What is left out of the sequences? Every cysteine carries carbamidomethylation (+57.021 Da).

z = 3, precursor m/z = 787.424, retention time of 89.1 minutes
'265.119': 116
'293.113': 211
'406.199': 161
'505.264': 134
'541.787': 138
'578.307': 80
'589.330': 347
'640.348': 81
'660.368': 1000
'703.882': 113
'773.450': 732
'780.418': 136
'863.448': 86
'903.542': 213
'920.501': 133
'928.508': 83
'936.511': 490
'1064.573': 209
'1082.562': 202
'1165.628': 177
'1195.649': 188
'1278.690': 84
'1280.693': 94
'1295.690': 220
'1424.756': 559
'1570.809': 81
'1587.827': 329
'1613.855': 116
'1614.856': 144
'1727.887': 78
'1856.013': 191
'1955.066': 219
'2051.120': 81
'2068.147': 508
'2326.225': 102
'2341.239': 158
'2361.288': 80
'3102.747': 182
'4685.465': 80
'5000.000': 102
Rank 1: YEIVLQHQALTQYLADVLSR
Reliability: 0.99
Theoretical neutral mass: 2359.2536 Da
Matched intensity: 79%
Backbone bonds with an ion: 11 of 19
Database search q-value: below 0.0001
Measured neutral mass: 2359.250 Da
Order taken from the database: Y1-E2, L5-Q6, H7-A9, D16-R20
Fragment ions: 265.119: a2, 293.113: b2, 406.199: b3, 505.264: b4, 541.787: b9^2, 589.330: y5, 640.348: b11-17^2, 660.368: y6, 703.882: b12-18^2, 773.450: y7, 863.448: y15-17^2, 928.508: y16^2, 936.511: y8, 1064.573: y9, 1082.562: b9, 1165.628: y10, 1195.649: b10, 1278.690: y11, 1424.756: b12, 1570.809: b13-17, 1587.827: b13, 1614.856: y14, 1856.013: y16, 1955.066: y17, 2051.120: y18-17, 2068.147: y18

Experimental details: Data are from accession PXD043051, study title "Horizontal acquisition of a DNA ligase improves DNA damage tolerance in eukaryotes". The sample comes from Adineta vaga. Experimental condition: material: whole animal soluble protein extract. Digestion protease: trypsin. Which instrument? timsTOF Pro.